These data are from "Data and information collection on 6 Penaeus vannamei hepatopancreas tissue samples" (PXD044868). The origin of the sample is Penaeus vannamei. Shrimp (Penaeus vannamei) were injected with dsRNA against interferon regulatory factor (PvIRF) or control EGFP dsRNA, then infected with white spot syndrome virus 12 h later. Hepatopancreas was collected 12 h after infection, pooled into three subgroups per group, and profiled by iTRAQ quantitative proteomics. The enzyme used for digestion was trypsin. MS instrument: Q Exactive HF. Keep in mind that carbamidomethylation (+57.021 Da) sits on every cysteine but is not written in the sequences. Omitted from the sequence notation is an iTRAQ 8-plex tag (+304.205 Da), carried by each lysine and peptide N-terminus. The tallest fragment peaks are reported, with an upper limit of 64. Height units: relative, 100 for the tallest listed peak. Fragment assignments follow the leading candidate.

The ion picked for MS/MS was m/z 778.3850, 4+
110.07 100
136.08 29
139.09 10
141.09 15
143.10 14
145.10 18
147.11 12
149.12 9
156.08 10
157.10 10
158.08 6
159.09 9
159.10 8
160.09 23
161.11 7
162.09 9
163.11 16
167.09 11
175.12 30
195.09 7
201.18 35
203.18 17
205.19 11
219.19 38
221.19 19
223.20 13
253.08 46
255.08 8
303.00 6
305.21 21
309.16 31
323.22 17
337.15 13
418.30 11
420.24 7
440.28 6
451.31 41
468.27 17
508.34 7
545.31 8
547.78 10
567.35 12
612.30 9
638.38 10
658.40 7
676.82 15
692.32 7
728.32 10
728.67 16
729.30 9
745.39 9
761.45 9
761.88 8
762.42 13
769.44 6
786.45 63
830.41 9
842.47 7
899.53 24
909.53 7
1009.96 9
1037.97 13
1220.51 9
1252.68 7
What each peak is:
y1 175.12
y4 545.31
y7 786.45
y8 899.53
y15++ 761.88
y16++ 830.41
b1 468.27
b2 567.35
b3 638.38
b5 842.47
b7++ 547.78
b8++ 612.30
b9++ 676.82
b17++ 1037.97
b17+++ 692.32
a1 440.28
H immonium 110.07
Y immonium 136.08
Assignment: YVAFGHDEEVHGEDGAGHIGALLQER
Certainty: 99%
Calculated mass: 3109.5160 Da
Precursor error: -1.6 ppm
Intensity explained: 37%
Bonds covered: 14 of 25
Taxon: Penaeus vannamei
Neutral mass: 3109.511 Da
Peptide ends: one end was not made by the enzyme
Order not shown by the fragments: F4-G5, H6-D7, G12-G17, G20-L22, L23-E25